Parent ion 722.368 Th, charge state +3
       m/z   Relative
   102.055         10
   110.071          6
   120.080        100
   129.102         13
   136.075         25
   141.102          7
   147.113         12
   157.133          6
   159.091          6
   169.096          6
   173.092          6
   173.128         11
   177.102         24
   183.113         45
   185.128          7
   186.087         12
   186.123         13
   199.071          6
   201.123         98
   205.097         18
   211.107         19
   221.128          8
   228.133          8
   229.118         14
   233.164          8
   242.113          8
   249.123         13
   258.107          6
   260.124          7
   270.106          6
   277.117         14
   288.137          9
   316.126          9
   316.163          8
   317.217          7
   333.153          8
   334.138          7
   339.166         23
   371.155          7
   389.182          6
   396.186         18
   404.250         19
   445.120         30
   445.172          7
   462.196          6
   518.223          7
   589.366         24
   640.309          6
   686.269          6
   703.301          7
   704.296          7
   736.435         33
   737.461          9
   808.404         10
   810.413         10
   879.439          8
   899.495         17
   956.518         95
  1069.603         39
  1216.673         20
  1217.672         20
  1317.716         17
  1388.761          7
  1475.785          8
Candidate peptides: {"EVQGFESATFLGYFK(cam)SGLK": 0.90}
Modifications: carbamidomethylation on K15; Molecular formula: C101H149N23O30; Calculated mass: 2164.0841 Da; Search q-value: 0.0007; Neutral mass: 2164.082 Da; Order not shown by the fragments: E1-V2, Q3-E6, G17-L18
Fragment annotation: a(1) (102.055), imm(F) (120.080), y(1)-18 (129.102), imm(Y) (136.075), y(1) (147.113), int. AT (173.092), int. GF-28 (177.102), int. QG (186.087), a(2) (201.123), int. GF (205.097), b(2)-18 (211.107), int. TF-28 (221.128), int. VQ (228.133), b(2) (229.118), int. SAT-18 (242.113), int. TF (249.123), int. SAT (260.124), int. FE (277.117), int. GFE-18 (316.126), y(3) (317.217), int. QGF (333.153), int. GFE (334.138), b(3)-18 (339.166), b(4)-18 (396.186), y(4) (404.250), int. QGFE (462.196), y(5) (589.366), y(6) (736.435), y(7) (899.495), y(8) (956.518), y(9) (1069.603), y(10) (1216.673), y(10) 13C (1217.672), y(11) (1317.716), y(12) (1388.761), y(13) (1475.785)

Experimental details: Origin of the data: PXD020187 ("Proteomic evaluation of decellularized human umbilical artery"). Sample source (organism): Homo sapiens. Recorded for this sample: material: umbilical artery; treatment: native (not decellularized). Digested with trypsin. MS/MS on LTQ, fragmentation by HCD.